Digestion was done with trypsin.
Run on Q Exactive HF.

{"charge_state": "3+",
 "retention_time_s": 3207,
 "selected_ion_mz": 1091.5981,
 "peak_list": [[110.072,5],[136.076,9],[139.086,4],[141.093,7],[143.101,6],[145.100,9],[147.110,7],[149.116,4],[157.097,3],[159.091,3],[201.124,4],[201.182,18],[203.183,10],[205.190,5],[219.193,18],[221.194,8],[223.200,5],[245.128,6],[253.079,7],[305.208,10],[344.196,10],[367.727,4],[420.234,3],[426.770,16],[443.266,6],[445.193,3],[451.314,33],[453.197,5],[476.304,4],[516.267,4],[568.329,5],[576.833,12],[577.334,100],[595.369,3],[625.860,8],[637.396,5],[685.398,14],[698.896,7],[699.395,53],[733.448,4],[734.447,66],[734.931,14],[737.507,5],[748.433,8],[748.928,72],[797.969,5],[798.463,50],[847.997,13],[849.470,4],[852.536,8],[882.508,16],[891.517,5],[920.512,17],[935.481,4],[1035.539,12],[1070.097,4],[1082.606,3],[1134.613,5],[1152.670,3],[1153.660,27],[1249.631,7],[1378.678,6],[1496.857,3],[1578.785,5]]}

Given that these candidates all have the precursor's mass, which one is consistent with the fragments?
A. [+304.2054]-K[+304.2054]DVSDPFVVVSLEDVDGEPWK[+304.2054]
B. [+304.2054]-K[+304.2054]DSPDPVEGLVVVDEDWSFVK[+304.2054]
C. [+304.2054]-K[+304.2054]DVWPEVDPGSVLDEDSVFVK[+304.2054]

A = [+304.2054]-K[+304.2054]DVSDPFVVVSLEDVDGEPWK[+304.2054].

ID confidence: 99%
Assignments: 577.334 -> b5^2, 748.928 -> b8^2, 734.447 -> y3, 699.395 -> b7^2, 798.463 -> b9^2, 451.314 -> y1, 1153.660 -> b5, 920.512 -> y5, 882.508 -> b11-18^2, 426.770 -> b2^2, 847.997 -> b10^2, 1035.539 -> y6, 344.196 -> int. PFV, 305.208 -> intact tag, 625.860 -> b6^2, 852.536 -> b2, 1249.631 -> y8, 443.266 -> int. PFVV, 245.128 -> int. PF, 1378.678 -> y9, 891.517 -> b11^2, 637.396 -> y2, 737.507 -> b1, 1134.613 -> y7, 568.329 -> b5-18^2, 1578.785 -> y11, 1070.097 -> b14^2, 476.304 -> b3^2, 201.124 -> int. SL, 367.727 -> y3^2, 159.091 -> imm W, 445.193 -> int. SLED, 1496.857 -> b8